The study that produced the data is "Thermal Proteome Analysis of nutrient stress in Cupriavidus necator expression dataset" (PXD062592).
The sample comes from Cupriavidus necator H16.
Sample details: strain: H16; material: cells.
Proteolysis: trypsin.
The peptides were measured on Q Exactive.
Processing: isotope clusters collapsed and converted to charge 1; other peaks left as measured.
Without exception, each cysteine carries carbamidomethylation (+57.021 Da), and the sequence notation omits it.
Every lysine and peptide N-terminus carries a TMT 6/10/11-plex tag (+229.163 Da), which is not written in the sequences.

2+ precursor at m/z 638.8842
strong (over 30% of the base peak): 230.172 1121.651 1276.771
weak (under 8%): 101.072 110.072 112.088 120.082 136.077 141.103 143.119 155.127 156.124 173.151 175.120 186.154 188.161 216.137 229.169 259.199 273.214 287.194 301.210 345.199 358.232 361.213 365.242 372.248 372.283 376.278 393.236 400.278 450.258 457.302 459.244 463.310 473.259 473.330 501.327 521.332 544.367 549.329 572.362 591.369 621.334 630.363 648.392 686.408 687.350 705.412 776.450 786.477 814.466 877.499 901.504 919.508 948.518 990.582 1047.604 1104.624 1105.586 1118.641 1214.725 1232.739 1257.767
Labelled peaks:
  101.07 immonium Q
  230.17 intact tag
  259.20 a1
  287.19 b1
  372.28 a2
  376.28 y1
  400.28 b2
  463.31 y2
  473.33 a3
  501.33 b3
  544.37 a4
  572.36 b4
  591.37 y3
  648.39 y4
  686.41 b6
  705.41 y5
  776.45 y6
  814.47 b7
  877.50 y7
  901.50 b8
  990.58 y8
  1276.77 prec
Peptide call: GLTAGGQSK (confidence 0.99)
Calculated monoisotopic mass: 1275.7552 Da
Precursor error: -1.1 ppm
From protein: Ysc84 actin-binding domain-containing protein (H16_A0495, Q0KEC6)
Protein positions: 111-119
Species: Cupriavidus necator
Order not fixed by the main ion series: none